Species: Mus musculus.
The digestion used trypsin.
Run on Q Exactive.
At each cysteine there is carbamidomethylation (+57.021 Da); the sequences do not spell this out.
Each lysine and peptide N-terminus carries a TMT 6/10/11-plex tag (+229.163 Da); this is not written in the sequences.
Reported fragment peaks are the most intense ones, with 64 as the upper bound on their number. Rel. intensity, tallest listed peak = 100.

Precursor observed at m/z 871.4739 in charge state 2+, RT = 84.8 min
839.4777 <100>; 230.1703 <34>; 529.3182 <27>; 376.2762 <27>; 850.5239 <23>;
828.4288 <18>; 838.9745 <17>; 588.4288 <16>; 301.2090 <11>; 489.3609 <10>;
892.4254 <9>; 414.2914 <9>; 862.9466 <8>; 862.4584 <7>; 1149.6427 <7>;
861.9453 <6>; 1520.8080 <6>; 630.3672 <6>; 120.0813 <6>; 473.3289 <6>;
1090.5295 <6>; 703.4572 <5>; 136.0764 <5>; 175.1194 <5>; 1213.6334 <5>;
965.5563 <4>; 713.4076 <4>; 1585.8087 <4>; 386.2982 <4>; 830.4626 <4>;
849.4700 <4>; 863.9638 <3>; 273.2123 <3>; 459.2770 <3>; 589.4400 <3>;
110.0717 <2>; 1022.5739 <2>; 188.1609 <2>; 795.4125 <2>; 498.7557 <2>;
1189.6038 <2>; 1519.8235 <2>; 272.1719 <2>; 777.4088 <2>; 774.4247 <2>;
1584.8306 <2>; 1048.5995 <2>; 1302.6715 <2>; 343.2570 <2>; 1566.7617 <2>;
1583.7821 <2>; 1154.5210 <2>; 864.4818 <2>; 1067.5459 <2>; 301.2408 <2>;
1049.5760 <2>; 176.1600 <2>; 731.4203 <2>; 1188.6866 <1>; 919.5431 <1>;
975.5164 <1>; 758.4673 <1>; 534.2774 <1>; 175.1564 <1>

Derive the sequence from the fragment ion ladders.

The 2+ precursor ion, m/z 871.4739, has neutral mass 1740.933 Da.

From a start of water plus a proton (19.018), the y ions read from the C-terminal end:
y1 376.2762: +357.2584 = K(+229.16)
y2 489.3609: +113.0847 = L/I
y3 588.4288: +99.0679 = V
y4 703.4572: +115.0284 = D
y5 850.5239: +147.0667 = F
y6 965.5563: +115.0324 = a gap consistent with D
y8 1213.6334: +248.0771 = a gap that could be M(+15.99) + T
Last y -> MH+ (whole peptide): 528.31 = a gap that could be L/I + W, after taking off the terminal +229.16

From a start of one proton (1.007), the b ions read from the N-terminal end:
b1 301.2090: +300.2017 = A with the terminal +229.16
b2 414.2914: +113.0824 = L/I
b3 529.3182: +115.0268 = D
b4 630.3672: +101.0490 = T
b5 777.4088: +147.0416 = M(+15.99)
b6 892.4254: +115.0166 = a gap consistent with D
b8 1154.5210: +262.0956 = a gap that could be D + F, or M + M
Delta mass, final b ion to full peptide (MH+ minus water): 569.41 = residues left unassigned

From these steps alone: ALDTM[Oxidation]{115.0166}FDVLK. I and L are not distinguished.

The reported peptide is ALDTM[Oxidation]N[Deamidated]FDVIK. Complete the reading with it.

Gap 115.0166 -> N[Deamidated] (115.027)
The whole peptide comes to 1740.937 Da, against 1740.933 measured.

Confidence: 99%
Identified fragments: y1 +K 376.28, y2 +I 489.36, y3 +V 588.43, y4 +D 703.46, y5 +F 850.52, y6 +N[Deamidated] 965.56, y8 +TM[Oxidation] 1213.63, b1 +A 301.21, b2 +L 414.29, b3 +D 529.32, b4 +T 630.37, b5 +M[Oxidation] 777.41, b6 +N[Deamidated] 892.43, b8 +FD 1154.52, y8-CH4SO 1149.64, b5-CH4SO 713.41, b6-CH4SO 828.43, b8-CH4SO 1090.53, b10-CH4SO 1302.67, a1 273.21, a2 386.30, prec-CH4SO(2+) 839.48, immonium F 120.08, tag ion 230.17